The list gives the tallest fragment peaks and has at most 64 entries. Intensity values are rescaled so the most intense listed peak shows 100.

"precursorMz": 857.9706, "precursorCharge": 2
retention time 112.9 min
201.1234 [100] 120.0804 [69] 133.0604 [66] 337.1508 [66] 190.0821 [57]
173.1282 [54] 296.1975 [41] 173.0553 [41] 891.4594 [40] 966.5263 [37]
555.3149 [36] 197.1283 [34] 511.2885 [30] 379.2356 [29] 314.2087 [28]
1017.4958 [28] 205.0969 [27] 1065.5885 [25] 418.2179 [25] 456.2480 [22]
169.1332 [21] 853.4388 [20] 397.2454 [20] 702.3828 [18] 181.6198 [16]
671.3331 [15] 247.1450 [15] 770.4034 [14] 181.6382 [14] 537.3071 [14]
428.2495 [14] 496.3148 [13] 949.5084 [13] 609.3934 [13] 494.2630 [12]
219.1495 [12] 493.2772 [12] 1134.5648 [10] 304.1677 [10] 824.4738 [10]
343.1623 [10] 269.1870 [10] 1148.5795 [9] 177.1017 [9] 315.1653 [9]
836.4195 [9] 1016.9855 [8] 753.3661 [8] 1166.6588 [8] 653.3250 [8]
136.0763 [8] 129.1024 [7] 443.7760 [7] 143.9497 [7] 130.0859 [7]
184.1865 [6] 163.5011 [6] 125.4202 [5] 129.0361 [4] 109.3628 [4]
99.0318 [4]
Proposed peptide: SLIPVVTNPSTGLVFGN
Match probability: 0.99
Formula: C78H127N19O24 | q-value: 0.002 | Precursor neutral mass: 1713.927 Da | Cleavage: one end was not made by the enzyme
What each peak is: 201.1234 -> b2, 120.0804 -> F immonium, 133.0604 -> y1, 337.1508 -> y3, 190.0821 -> y2, 173.1282 -> a2, 296.1975 -> b3-H2O, 173.0553 -> y2-NH3, 891.4594 -> y9, 555.3149 -> internal PSTGLV, 197.1283 -> internal PV, 511.2885 -> internal PVVTN, 314.2087 -> b3, 205.0969 -> internal FG, 456.2480 -> internal PSTGL, 169.1332 -> internal PV-CO, 397.2454 -> internal PVVT, 247.1450 -> internal VF, 609.3934 -> b6, 219.1495 -> internal VF-CO, 304.1677 -> internal VFG, 824.4738 -> b8, 343.1623 -> internal PSTG, 177.1017 -> internal FG-CO, 315.1653 -> internal VTN, 1166.6588 -> b12

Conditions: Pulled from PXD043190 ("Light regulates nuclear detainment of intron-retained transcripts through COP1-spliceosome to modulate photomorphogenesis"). The biological source of the sample is Arabidopsis thaliana. Recorded for this sample: genotype: DCS1 overexpression (YFP tag); treatment: immunoprecipitation bait DCS1 (YFP tag). Digestion: trypsin. The instrument was Orbitrap Fusion, and the fragmentation method was HCD.